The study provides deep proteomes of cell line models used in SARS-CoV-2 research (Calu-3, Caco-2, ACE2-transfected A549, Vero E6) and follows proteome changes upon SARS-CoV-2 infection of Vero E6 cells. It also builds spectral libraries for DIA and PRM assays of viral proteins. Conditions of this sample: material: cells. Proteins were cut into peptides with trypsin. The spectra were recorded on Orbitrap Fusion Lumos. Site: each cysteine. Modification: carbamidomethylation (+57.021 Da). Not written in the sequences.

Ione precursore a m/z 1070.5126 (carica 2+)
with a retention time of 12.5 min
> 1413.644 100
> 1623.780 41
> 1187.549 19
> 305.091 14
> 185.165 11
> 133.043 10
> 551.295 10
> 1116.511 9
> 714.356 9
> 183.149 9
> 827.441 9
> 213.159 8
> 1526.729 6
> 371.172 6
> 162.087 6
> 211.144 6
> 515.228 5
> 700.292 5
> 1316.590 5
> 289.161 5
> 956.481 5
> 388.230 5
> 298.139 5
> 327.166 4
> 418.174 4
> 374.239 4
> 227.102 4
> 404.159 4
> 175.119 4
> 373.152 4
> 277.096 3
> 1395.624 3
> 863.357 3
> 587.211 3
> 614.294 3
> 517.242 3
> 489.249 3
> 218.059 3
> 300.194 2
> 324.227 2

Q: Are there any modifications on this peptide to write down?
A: Nope.

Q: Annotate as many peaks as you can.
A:
imm(C(cam)): 133.043
y1: 175.119
internal PL-CO: 183.149
a2: 185.165
internal PL: 211.144
b2: 213.159
internal GC: 218.059
internal PE: 227.102
y2: 289.161
internal PEA: 298.139
b3: 300.194
internal SGC: 305.091
internal CPL: 371.172
y3: 388.230
internal VSGC: 404.159
a5: 489.249
b5: 517.242
y4: 551.295
internal PEACE: 587.211
b6: 614.294
internal PEACEL: 700.292
y5: 714.356
y6: 827.441
y7: 956.481
y8: 1116.511
y9: 1187.549
y10: 1316.590
y11-H2O: 1395.624
y11: 1413.644
y12: 1526.729
y13: 1623.780

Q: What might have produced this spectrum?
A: IVSGCPLPEACELYYVNR
How sure: firm